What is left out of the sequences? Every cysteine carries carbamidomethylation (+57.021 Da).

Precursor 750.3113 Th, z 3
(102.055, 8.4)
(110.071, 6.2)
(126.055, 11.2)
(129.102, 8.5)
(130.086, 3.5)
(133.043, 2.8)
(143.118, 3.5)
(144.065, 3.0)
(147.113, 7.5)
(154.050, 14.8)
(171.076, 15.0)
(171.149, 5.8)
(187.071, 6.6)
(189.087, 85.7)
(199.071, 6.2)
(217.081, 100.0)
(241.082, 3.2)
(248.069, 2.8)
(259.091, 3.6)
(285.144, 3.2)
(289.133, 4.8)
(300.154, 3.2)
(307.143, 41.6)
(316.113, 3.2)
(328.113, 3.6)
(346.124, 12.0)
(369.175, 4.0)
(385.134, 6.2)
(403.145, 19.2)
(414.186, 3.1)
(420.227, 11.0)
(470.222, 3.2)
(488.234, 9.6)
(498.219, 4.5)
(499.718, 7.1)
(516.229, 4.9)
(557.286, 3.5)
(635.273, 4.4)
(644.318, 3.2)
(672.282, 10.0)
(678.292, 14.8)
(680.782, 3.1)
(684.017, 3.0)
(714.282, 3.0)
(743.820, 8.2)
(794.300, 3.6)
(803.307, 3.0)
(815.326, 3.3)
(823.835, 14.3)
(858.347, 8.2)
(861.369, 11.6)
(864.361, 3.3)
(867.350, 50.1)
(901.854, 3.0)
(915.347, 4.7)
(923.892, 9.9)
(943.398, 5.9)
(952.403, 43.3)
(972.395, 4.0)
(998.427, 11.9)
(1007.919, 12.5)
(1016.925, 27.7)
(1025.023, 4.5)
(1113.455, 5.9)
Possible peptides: {"SEEGLSCMNKDHGCSHICK": "99%"}
Mods: only the fixed ones | Molecular formula: C87H141N29O33S4 | Precursor error: -0.4 ppm | Source protein: Signal peptide, CUB and EGF-like domain-containing protein 2 (SCUBE2, Q9NQ36) | Position in protein: 171-189 | Neutral mass: 2247.912 Da | Order not fixed by the main ion series: S1-E2, M8-K10, G13-C14
Assigned peaks: 147.113 y1 | 307.143 y2 | 420.227 y3 | 557.286 y4 | 644.318 y5 | 861.369 y7 | 998.427 y8 | 499.718 y8++ | 1113.455 y9 | 743.820 y12++ | 823.835 y13++ | 867.350 y14++ | 923.892 y15++ | 952.403 y16++ | 635.273 y16+++ | 1016.925 y17++ | 217.081 b2 | 346.124 b3 | 403.145 b4 | 516.229 b5 | 803.307 b14++ | 915.347 b16++ | 129.102 y1-H2O | 130.086 y1-NH3 | 289.133 y2-H2O | 815.326 y13-NH3++ | 858.347 y14-H2O++ | 943.398 y16-H2O++ | 1007.919 y17-H2O++ | 199.071 b2-H2O | 328.113 b3-H2O | 385.134 b4-H2O | 498.219 b5-H2O | 714.282 b13-H2O++ | 794.300 b14-H2O++ | 189.087 a2 | 488.234 a5 | 187.071 int EG | 241.082 int EE-H2O | 248.069 int SC | 259.091 int EE | 300.154 int EGL | 316.113 int EEG | 102.055 Imm-E | 110.071 Imm-H | 133.043 Imm-C(cam)

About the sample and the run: Sample origin: Homo sapiens. Experimental condition: method: strong cation exchange fractionation; extract: strong cation exchange peptide fraction; fraction: SCX fraction X. The digest was prepared with trypsin. Fragmented using HCD.